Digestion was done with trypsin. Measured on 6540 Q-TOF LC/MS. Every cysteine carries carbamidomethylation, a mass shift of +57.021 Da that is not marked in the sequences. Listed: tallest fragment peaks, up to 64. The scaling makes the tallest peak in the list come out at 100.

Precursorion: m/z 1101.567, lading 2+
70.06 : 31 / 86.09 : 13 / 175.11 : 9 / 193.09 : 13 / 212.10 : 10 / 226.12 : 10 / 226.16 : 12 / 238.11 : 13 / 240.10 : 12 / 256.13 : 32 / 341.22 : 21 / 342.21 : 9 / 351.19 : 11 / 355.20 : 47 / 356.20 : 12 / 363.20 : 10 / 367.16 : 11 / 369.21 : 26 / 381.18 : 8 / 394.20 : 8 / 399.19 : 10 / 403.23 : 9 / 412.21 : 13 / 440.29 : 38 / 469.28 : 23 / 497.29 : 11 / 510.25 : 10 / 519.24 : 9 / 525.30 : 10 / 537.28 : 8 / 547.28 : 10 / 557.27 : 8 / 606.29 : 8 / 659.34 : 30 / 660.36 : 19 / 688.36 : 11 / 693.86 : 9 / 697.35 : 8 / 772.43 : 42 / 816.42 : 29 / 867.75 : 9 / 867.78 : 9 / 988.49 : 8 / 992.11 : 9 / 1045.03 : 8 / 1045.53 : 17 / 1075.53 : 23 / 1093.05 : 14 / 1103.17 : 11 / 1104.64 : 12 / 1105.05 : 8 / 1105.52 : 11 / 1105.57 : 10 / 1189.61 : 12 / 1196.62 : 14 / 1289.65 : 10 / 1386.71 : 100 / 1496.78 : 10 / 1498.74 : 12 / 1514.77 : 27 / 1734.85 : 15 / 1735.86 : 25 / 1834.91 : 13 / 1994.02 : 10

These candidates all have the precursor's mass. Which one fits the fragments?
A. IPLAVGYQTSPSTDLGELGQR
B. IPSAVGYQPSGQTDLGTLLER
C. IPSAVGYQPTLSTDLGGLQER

C, sequence IPSAVGYQPTLSTDLGGLQER.

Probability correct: 0.99
Ions assigned: y13+ 1386.71; int(PSAV) 355.20; y7+ 772.43; int(PSA) 256.13; immonium P 70.06; y6+ 659.34; b8+ 816.42; y14+ 1514.77; b4+ 369.21; y16+ M+1 1735.86; y10+ 1075.53; a4+ 341.22; a7+ 660.36; y20++ M+1 1045.53; y16+ 1734.85; parent-NH3++ 1093.05; b12-H2O+ 1196.62; int(PSAVG) 412.21; immonium L/I 86.09; int(PSA-H2O) 238.11; b7+ 688.36; y14-H2O+ 1496.78; int(QP) 226.12; y12+ 1289.65; b6+ 525.30; y13++ 693.86; y9+ 988.49; y20++ 1045.03